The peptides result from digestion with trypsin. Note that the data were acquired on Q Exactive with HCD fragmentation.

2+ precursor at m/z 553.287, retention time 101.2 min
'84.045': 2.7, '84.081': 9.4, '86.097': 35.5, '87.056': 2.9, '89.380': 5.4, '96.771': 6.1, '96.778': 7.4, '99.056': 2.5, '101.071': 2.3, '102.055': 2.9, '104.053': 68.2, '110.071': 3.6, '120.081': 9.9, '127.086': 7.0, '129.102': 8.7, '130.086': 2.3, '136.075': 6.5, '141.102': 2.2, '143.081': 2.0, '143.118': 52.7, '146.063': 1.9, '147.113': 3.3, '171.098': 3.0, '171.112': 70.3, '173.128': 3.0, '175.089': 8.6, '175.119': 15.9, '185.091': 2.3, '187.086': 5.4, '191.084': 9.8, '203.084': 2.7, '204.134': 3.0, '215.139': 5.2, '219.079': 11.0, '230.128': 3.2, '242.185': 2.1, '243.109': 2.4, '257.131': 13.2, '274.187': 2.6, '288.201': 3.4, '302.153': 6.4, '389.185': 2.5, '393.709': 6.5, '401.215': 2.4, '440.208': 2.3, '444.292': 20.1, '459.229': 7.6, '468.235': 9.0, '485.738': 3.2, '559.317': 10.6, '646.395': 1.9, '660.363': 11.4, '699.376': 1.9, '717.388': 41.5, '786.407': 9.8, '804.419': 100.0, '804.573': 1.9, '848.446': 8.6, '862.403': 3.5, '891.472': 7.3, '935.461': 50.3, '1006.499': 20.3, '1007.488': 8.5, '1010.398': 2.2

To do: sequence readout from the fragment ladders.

The 2+ precursor at m/z 553.287 corresponds to a neutral mass of 1104.559 Da.

y series from the C-terminal end, starting value H2O + H+ (19.018):
y1 175.119: +156.101 = R
y2 274.187: +99.068 = V
y4 444.292: +170.105 = a gap consistent with A + V, or G + L/I
y5 559.317: +115.025 = D
y6 660.363: +101.046 = T
y7 717.388: +57.025 = G
y8 804.419: +87.031 = S
y9 935.461: +131.042 = M
y10 1006.499: +71.038 = A
End of the y ladder to MH+: 99.07 = V

Beginning at a proton (1.007), read the b ions from the N-terminus:
b2 171.112: +170.105 = a gap consistent with A + V, or G + L/I
b3 302.153: +131.041 = M
b4 389.185: +87.032 = S

These singly charged ions give only part of the sequence: VAMSGTD[170.105 Da]VR.

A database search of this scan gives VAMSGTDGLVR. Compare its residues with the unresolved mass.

GL weighs 170.106, for the gap of 170.105.
Total: 1104.560 Da calculated, 1104.559 Da from the precursor.

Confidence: firm, 99%
Explained peaks: imm(L/I) (86.097) | imm(M) (104.053) | a2 (143.118) | b2 (171.112) | int AM-CO (175.089) | y1 (175.119) | int MS-CO (191.084) | int AM (203.084) | int MS (219.079) | y2 (274.187) | b3 (302.153) | b4 (389.185) | y8-H2O 2+ (393.709) | y4 (444.292) | y9-H2O 2+ (459.229) | y9 2+ (468.235) | y5 (559.317) | y6 (660.363) | y7-H2O (699.376) | y7 (717.388) | y8-H2O (786.407) | y8 (804.419) | y9 (935.461) | y10 (1006.499)